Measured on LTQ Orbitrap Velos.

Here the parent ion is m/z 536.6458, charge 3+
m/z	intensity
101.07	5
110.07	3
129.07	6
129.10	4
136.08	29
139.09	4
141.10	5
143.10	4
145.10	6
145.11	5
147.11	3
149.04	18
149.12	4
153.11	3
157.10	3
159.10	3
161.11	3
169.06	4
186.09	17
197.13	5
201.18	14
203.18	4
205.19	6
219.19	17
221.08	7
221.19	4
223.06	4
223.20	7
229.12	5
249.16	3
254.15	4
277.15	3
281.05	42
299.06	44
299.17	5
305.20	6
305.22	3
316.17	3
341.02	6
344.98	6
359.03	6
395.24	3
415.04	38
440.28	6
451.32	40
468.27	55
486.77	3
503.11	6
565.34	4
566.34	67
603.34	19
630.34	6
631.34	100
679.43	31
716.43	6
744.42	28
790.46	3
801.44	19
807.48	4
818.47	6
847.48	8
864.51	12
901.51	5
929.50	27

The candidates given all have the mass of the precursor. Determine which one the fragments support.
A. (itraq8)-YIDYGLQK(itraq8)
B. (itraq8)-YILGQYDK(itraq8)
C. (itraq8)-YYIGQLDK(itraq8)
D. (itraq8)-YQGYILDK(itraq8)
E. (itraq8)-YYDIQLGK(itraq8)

It is C, (itraq8)-YYIGQLDK(itraq8).

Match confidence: 99%
Fragment annotation: 451.32 -> y1 | 566.34 -> y2 | 679.43 -> y3 | 807.48 -> y4 | 864.51 -> y5 | 468.27 -> b1 | 631.34 -> b2 | 744.42 -> b3 | 801.44 -> b4 | 929.50 -> b5 | 790.46 -> y4-NH3 | 395.24 -> y4-H2O++ | 847.48 -> y5-NH3 | 440.28 -> a1 | 603.34 -> a2 | 716.43 -> a3 | 901.51 -> a5 | 186.09 -> GQ internal | 229.12 -> LD internal | 249.16 -> YI-CO internal | 277.15 -> YI internal | 299.17 -> IGQ internal | 101.07 -> Imm-Q | 136.08 -> Imm-Y | 305.22 -> cleaved tag